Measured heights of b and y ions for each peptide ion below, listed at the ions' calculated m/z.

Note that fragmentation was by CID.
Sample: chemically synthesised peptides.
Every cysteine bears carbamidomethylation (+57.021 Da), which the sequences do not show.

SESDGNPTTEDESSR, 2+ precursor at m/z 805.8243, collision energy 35
304.114,200 = b_3
349.183,200 = y_3
419.141,300 = b_4
476.162,100 = b_5
478.226,800 = y_4
511.225,200 = y_9(2+)
590.205,1300 = b_6
593.253,1200 = y_5
654.271,200 = y_12(2+)
687.258,100 = b_7
697.787,1700 = y_13(2+)
722.295,1100 = y_6
762.308,200 = y_14(2+)
788.306,2200 = b_8
823.343,1100 = y_7
889.353,400 = b_9
924.391,400 = y_8
1018.396,300 = b_10
1021.443,10000 = y_9
1133.423,300 = b_11
1135.486,600 = y_10
1192.508,900 = y_11
1262.465,200 = b_12
1307.535,200 = y_12
1394.567,200 = y_13

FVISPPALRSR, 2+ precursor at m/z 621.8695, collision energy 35
175.119,2000 = y_1
247.144,3999 = b_2
262.151,3428 = y_2
350.217,1714 = y_6(2+)
360.228,1714 = b_3
398.743,10000 = y_7(2+)
418.252,2285 = y_3
442.259,4856 = y_8(2+)
447.260,3999 = b_4
491.298,857 = b_9(2+)
498.801,8286 = y_9(2+)
531.336,2000 = y_4
544.313,2000 = b_5
548.335,3142 = y_10(2+)
602.373,4856 = y_5
641.366,857 = b_6
699.426,2856 = y_6
712.403,1428 = b_7
796.479,6284 = y_7
825.487,1143 = b_8
883.511,2856 = y_8
981.588,1428 = b_9
996.595,1714 = y_9
1068.620,1714 = b_10
1095.663,286 = y_10

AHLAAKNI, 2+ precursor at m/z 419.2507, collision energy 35
209.103,1300 = b_2
223.142,200 = y_4(2+)
246.145,1700 = y_2
258.661,1300 = y_5(2+)
315.203,3201 = y_6(2+)
322.187,1100 = b_3
353.703,500 = b_7(2+)
374.240,6201 = y_3
383.732,10000 = y_7(2+)
393.224,3601 = b_4
445.277,6899 = y_4
464.262,600 = b_5
516.314,3601 = y_5
629.398,2000 = y_6

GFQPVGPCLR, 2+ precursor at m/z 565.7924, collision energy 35
205.097,800 = b_2
333.156,2100 = b_3
399.718,500 = y_7(2+)
430.208,200 = b_4
463.747,2600 = y_8(2+)
529.277,1300 = b_5
537.282,1100 = y_9(2+)
545.286,900 = y_4
586.298,600 = b_6
602.308,1801 = y_5
701.376,200 = y_6
798.429,10000 = y_7
956.466,200 = b_9

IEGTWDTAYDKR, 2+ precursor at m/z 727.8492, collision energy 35
243.134,500 = b_2
300.155,200 = b_3
303.214,4900 = y_2
377.198,100 = y_6(2+)
401.203,400 = b_4
418.241,500 = y_3
527.751,1000 = y_8(2+)
578.275,900 = y_9(2+)
581.304,1400 = y_4
587.282,300 = b_5
606.786,10000 = y_10(2+)
652.341,1600 = y_5
671.307,2000 = y_11(2+)
702.309,1400 = b_6
753.389,5298 = y_6
803.357,200 = b_7
868.416,3999 = y_7
874.394,500 = b_8
1037.457,400 = b_9
1054.495,3301 = y_8
1152.484,2600 = b_10
1155.543,400 = y_9
1212.564,2000 = y_10
1280.579,200 = b_11
1341.607,200 = y_11

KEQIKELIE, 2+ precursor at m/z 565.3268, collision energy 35
258.145,1379 = b_2
261.145,1724 = y_2
372.729,230 = y_6(2+)
374.229,230 = y_3
378.716,230 = b_6(2+)
386.203,804 = b_3
435.258,1840 = b_7(2+)
436.758,345 = y_7(2+)
491.800,10000 = b_8(2+)
499.287,5747 = b_4
501.279,575 = y_8(2+)
503.271,690 = y_4
627.382,2299 = b_5
631.366,2069 = y_5
744.450,1379 = y_6
756.425,1609 = b_6
869.509,4023 = b_7
872.509,1840 = y_7
982.593,2069 = b_8
1001.551,3333 = y_8

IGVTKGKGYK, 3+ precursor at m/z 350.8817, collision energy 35
171.113,700 = b_2
340.708,200 = y_6(2+)
391.232,900 = y_7(2+)
440.766,3000 = y_8(2+)
469.277,10000 = y_9(2+)

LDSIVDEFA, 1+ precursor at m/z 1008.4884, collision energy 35
316.150,100 = b_3
429.234,100 = b_4
481.193,100 = y_4
528.303,500 = b_5
580.261,500 = y_5
643.330,700 = b_6
693.345,200 = y_6
772.372,3701 = b_7
780.377,300 = y_7
895.404,100 = y_8
919.441,10000 = b_8

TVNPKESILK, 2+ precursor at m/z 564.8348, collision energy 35
201.123,900 = b_2
260.197,500 = y_2
315.166,600 = b_3
359.229,600 = y_6(2+)
407.755,1000 = y_7(2+)
460.313,800 = y_4
464.777,10000 = y_8(2+)
514.311,700 = y_9(2+)
589.356,600 = y_5
669.357,900 = b_6
717.451,400 = y_6
756.389,100 = b_7
814.503,5601 = y_7
869.473,800 = b_8
928.546,3401 = y_8
982.557,700 = b_9

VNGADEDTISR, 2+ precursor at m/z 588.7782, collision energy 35
175.119,200 = y_1
214.119,1700 = b_2
262.151,2000 = y_2
271.140,1000 = b_3
296.158,100 = y_5(2+)
342.177,1000 = b_4
375.235,1100 = y_3
418.193,200 = y_7(2+)
457.204,1200 = b_5
476.283,2300 = y_4
482.223,500 = y_9(2+)
539.244,4299 = y_10(2+)
701.274,600 = b_7
720.352,3799 = y_6
802.321,300 = b_8
835.379,9502 = y_7
906.416,1801 = y_8
915.405,800 = b_9
963.438,10000 = y_9
1002.437,200 = b_10
1077.481,400 = y_10

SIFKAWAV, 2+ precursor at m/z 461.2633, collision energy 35
189.123,400 = y_2
201.123,2500 = b_2
348.192,600 = b_3
361.205,300 = y_6(2+)
367.205,1801 = b_6(2+)
375.203,300 = y_3
402.724,3899 = b_7(2+)
417.747,300 = y_7(2+)
446.240,300 = y_4
547.324,200 = b_5
574.335,700 = y_5
721.403,10000 = y_6
733.403,800 = b_6
804.440,2800 = b_7

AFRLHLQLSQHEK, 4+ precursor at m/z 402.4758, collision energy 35
147.113,1000 = y_1
207.111,1300 = y_3(2+)
219.113,400 = b_2
244.653,400 = b_4(2+)
246.818,100 = b_6(3+)
247.801,500 = y_6(3+)
271.140,400 = y_4(2+)
276.155,1500 = y_2
289.505,500 = b_7(3+)
290.487,300 = y_7(3+)
313.182,5200 = b_5(2+)
314.656,1200 = y_5(2+)
327.199,200 = b_8(3+)
328.182,2100 = y_8(3+)
356.210,2700 = b_9(3+)
369.724,3799 = b_6(2+)
371.198,2600 = y_6(2+)
373.868,2000 = y_9(3+)
375.214,1899 = b_3
411.563,400 = y_10(3+)
413.214,2900 = y_3
433.753,10000 = b_7(2+)
435.227,3401 = y_7(2+)
444.583,1400 = b_11(3+)
463.597,1700 = y_11(3+)
487.597,1700 = b_12(3+)
488.298,4600 = b_4
490.295,5200 = b_8(2+)
491.769,3999 = y_8(2+)
512.620,1300 = y_12(3+)
533.811,2600 = b_9(2+)
541.273,700 = y_4
560.299,500 = y_9(2+)
597.841,2300 = b_10(2+)
616.841,200 = y_10(2+)
625.357,4299 = b_5
628.305,2500 = y_5
666.370,300 = b_11(2+)
738.441,800 = b_6
741.389,1801 = y_6
866.500,200 = b_7

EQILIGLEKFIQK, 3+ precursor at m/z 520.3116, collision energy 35
481.787,10000 = y_8(2+)
538.329,2000 = y_9(2+)
594.871,4299 = y_10(2+)
651.413,2900 = y_11(2+)